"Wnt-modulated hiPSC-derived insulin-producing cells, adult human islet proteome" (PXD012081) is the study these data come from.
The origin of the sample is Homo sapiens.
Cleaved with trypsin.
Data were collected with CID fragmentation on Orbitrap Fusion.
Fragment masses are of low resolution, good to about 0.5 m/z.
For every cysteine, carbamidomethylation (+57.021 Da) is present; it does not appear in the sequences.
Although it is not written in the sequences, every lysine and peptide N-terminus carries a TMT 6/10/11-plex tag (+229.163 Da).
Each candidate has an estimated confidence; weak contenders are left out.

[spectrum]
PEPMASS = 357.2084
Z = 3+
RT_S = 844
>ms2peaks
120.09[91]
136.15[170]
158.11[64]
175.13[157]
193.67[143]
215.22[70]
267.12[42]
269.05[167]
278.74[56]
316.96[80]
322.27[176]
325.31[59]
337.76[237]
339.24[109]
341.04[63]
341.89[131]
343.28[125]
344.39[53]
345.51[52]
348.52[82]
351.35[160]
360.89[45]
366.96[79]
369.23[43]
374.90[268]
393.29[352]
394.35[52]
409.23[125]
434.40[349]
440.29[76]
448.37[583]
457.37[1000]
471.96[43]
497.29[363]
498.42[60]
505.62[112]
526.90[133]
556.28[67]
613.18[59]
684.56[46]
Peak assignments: {"120.09": "immonium F", "136.15": "immonium Y", "158.11": "y1-NH3", "175.13": "y1", "193.67": "b1²⁺", "278.74": "y4²⁺", "322.27": "y2", "339.24": "b4²⁺", "351.35": "parent-H2O³⁺", "374.90": "b5²⁺", "393.29": "y3", "394.35": "y3 13C", "440.29": "b2-NH3", "448.37": "b6²⁺", "457.37": "b2", "497.29": "b3-NH3", "498.42": "b3-NH3 13C", "556.28": "y4", "613.18": "y5", "684.56": "y6"}
Candidates:
  RAGYAFR (prob. 95%)
  RAGFAYR (prob. 5%)
More than one peptide fits the precursor and some of the fragments.
Molecular formula: C46[13C]4H77N14[15N]O11
Intensity explained: 66%
Backbone bonds with an ion: 6 of 6
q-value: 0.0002
Source protein: Unconventional myosin-Ib (MYO1B, O43795)
Residues the ladder does not order: none